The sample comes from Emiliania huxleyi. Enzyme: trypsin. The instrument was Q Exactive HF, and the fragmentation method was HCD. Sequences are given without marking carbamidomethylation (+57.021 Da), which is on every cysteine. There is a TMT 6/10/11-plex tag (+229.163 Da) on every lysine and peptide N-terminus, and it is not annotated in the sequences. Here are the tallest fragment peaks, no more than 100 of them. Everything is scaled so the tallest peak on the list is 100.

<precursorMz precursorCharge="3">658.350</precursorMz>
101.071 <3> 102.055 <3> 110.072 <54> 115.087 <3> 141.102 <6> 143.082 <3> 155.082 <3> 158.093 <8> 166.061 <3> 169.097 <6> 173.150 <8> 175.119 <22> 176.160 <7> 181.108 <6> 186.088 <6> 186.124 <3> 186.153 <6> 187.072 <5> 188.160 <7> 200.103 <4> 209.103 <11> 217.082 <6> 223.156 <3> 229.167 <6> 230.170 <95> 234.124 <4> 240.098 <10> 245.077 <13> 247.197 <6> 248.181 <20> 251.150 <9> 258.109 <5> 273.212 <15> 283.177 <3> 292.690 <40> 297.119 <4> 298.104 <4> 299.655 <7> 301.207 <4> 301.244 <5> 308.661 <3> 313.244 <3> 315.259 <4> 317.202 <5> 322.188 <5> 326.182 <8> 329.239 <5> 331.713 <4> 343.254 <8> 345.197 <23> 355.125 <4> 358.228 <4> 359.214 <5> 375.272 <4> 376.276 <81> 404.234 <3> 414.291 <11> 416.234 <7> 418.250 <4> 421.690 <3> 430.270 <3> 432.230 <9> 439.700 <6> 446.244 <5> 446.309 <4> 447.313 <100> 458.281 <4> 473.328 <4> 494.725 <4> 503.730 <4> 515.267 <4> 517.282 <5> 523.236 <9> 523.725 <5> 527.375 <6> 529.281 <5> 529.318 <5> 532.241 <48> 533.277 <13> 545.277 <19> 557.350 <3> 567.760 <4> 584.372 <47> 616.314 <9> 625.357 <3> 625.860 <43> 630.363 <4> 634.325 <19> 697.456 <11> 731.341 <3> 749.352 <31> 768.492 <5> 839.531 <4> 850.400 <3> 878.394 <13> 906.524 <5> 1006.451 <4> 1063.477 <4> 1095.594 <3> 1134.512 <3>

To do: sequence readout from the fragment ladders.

With a charge of 3+, the precursor at m/z 658.350 amounts to 1972.028 Da as a neutral molecule.

Stepping through the y ions from the C-terminus, beginning from water plus a proton (19.018):
y1 376.276: +357.258 = K(+229.16)
y2 447.313: +71.037 = A
y3 584.372: +137.059 = H
y4 697.456: +113.084 = L/I
y5 768.492: +71.036 = A
y6 839.531: +71.039 = A
End of the y ladder to MH+: 1133.50 = a gap of unknown composition

Reading the b ions from the N-terminus, with a proton (1.007) as the start:
b1 345.197: +344.190 = D with the terminal +229.16
b2 432.230: +87.033 = S
b3 533.277: +101.047 = T
b4 634.325: +101.048 = T
b5 749.352: +115.027 = D
b6 878.394: +129.042 = E
b7 1006.451: +128.057 = Q
b8 1063.477: +57.026 = G
b9 1134.512: +71.035 = A

The matching sequence is DSTTDEQGAAALHAK, which has a calculated mass of 1972.027 Da. The ladders do not distinguish L from I.

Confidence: high, 99%
Peak labels:
| m/z | ion |
|---|---|
| 447.313 | y2 |
| 230.170 | whole tag |
| 376.276 | y1 |
| 110.072 | immonium H |
| 584.372 | y3 |
| 292.690 | y3^2 |
| 749.352 | b5 |
| 345.197 | b1 |
| 634.325 | b4 |
| 245.077 | int. DE |
| 878.394 | b6 |
| 533.277 | b3 |
| 209.103 | int. HA |
| 697.456 | y4 |
| 240.098 | int. EQ-H2O |
| 616.314 | b4-H2O |
| 251.150 | int. LH |
| 432.230 | b2 |
| 158.093 | int. QG-CO |
| 181.108 | int. HA-CO |
| 217.082 | int. TD |
| 186.088 | int. QG |
| 322.188 | int. ALH |
| 317.202 | a1 |
| 768.492 | y5 |
| 258.109 | int. EQ |
| 515.267 | b3-H2O |
| 1006.451 | b7 |
| 1063.477 | b8 |
| 200.103 | int. GAA |
| 839.531 | y6 |
| 850.400 | a6 |
| 102.055 | immonium E |
| 731.341 | b5-H2O |
| 101.071 | immonium Q |
| 115.087 | int. AA-CO |
| 1134.512 | b9 |
| 223.156 | int. LH-CO |
| 143.082 | int. AA |
| 404.234 | a2 |